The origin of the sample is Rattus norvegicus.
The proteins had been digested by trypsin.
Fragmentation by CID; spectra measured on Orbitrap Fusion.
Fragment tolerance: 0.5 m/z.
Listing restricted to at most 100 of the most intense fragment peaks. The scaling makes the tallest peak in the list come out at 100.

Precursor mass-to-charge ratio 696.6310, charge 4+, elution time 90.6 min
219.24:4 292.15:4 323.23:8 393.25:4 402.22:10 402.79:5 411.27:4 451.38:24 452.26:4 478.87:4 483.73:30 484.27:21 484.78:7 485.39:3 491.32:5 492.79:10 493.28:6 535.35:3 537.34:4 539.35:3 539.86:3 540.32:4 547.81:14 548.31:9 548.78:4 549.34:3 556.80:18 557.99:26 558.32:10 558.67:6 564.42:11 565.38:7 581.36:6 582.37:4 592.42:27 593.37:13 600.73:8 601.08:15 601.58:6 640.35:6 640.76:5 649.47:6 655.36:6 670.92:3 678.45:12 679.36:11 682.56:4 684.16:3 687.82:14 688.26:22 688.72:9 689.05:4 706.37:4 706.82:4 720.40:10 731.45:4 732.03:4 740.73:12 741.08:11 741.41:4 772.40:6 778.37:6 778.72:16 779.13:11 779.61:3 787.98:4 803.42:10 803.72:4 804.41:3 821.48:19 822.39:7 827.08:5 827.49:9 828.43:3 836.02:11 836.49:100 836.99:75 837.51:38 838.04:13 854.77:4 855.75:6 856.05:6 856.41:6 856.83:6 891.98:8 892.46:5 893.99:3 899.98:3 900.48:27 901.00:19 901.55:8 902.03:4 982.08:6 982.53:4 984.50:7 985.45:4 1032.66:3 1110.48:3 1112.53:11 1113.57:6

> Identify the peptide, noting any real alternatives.
[iTRAQ8plex]-ADTQTYQPYNK[iTRAQ8plex]DWIK[iTRAQ8plex] - secure, 99%

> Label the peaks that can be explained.
451.38: y(1)
564.42: y(2)
836.49: y(8)^2
558.32: y(8)^3
900.48: y(9)^2
601.08: y(9)^3
1032.66: y(11)^2
491.32: b(2)
592.42: b(3)
720.40: b(4)
821.48: b(5)
984.50: b(6)
1112.53: b(7)
556.80: b(7)^2
779.13: y(7)-H2O^2
803.42: b(5)-H2O
547.81: b(7)-H2O^2
452.26: y(1) 13C
593.37: b(3) 13C
822.39: b(5) 13C
985.45: b(6) 13C
1113.57: b(7) 13C

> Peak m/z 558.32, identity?
The peak at m/z 558.32 comes from y(8)^3, that is, the last 8 residues (PYNKDWIK), charge 3+.

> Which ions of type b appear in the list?
b2, b3, b4, b5, b6 and b7.

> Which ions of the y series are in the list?
y1, y2, y8, y9 and y11.

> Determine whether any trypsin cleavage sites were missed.
1 in total, after K11.